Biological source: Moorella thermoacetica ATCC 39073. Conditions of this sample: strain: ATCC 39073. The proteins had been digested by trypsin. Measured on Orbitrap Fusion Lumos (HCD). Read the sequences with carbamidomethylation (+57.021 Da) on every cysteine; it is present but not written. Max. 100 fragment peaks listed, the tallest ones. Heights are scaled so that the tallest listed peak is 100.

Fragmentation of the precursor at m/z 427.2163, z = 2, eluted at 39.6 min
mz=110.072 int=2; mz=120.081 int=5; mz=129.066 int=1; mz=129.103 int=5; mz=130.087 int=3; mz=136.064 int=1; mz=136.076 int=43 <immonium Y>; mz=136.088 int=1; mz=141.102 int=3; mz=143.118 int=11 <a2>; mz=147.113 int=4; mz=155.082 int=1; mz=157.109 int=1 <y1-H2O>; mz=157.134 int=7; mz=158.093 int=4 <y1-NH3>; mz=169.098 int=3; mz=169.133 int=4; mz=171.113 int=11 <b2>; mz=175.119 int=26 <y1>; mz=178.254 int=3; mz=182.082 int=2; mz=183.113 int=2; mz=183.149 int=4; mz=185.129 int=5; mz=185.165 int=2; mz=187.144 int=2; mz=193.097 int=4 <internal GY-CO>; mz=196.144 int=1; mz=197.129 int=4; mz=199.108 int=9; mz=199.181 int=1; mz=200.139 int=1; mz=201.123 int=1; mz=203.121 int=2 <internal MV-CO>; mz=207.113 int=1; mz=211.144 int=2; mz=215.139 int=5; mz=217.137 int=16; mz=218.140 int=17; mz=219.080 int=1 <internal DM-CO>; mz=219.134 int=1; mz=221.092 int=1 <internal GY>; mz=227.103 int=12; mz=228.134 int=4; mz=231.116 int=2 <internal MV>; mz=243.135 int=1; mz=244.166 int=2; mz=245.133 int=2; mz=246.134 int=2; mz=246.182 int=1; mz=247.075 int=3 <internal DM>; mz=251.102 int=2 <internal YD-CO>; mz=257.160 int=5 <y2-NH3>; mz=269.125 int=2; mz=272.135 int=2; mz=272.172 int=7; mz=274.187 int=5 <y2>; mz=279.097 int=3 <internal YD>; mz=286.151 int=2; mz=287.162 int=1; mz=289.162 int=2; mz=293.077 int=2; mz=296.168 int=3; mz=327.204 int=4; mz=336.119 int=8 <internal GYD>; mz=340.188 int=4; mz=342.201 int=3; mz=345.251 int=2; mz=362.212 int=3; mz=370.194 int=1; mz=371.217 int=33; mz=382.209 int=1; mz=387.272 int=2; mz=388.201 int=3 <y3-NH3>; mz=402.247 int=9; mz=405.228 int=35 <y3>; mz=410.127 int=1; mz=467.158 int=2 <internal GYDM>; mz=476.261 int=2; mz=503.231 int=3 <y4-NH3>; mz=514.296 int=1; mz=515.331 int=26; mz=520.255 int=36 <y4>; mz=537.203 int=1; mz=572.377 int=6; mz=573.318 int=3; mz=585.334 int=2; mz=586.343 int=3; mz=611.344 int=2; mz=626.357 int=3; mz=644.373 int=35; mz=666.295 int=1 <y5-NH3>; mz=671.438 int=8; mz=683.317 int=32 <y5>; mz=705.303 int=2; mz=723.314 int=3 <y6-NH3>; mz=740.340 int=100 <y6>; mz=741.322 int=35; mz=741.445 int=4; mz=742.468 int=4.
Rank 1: LGYDMVR
Confidence: confident, 99%
Other possibilities: nothing close
Calculated monoisotopic mass: 852.4164 Da
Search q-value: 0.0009
Neutral mass: 852.418 Da